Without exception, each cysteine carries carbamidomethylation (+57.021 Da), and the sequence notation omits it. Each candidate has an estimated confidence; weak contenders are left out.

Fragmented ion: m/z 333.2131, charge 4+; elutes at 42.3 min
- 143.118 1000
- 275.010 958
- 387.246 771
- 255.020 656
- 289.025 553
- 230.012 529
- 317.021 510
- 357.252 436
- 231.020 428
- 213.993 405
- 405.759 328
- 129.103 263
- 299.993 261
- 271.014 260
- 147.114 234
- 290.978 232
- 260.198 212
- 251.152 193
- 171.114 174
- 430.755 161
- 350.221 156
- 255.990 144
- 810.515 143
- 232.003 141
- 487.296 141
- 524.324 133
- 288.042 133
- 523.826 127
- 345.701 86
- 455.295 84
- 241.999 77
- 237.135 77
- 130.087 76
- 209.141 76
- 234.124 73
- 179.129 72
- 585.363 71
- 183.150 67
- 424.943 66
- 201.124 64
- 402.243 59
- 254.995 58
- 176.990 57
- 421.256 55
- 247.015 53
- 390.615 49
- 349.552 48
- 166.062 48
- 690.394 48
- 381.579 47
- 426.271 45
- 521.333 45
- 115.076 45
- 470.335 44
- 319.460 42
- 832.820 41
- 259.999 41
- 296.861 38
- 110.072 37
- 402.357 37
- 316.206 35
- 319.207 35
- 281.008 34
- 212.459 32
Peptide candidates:
1. GLIHVPKDLPLK - 99%
Mods: none
Calculated monoisotopic mass: 1328.8180 Da
Cleavages seen: 10 of 11
Species: Homo sapiens
Observed mass: 1328.823 Da
Peak annotations: y1 147.114, y2 260.198, y3 357.252, y3²⁺ 179.129, y4 470.335, y5 585.363, y7 810.515, y7²⁺ 405.759, y8²⁺ 455.295, y9²⁺ 523.826, y9³⁺ 349.552, y10³⁺ 387.246, y11³⁺ 424.943, b2 171.114, b4 421.256, b8²⁺ 430.755, b9²⁺ 487.296, y1-H2O 129.103, y1-NH3 130.087, a2 143.118, int IHV 350.221, imm H 110.072, y9²⁺ isotope 524.324

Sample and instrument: The sample was prepared from Homo sapiens. Protein digestion was performed with trypsin. The experiment used HCD for fragmentation.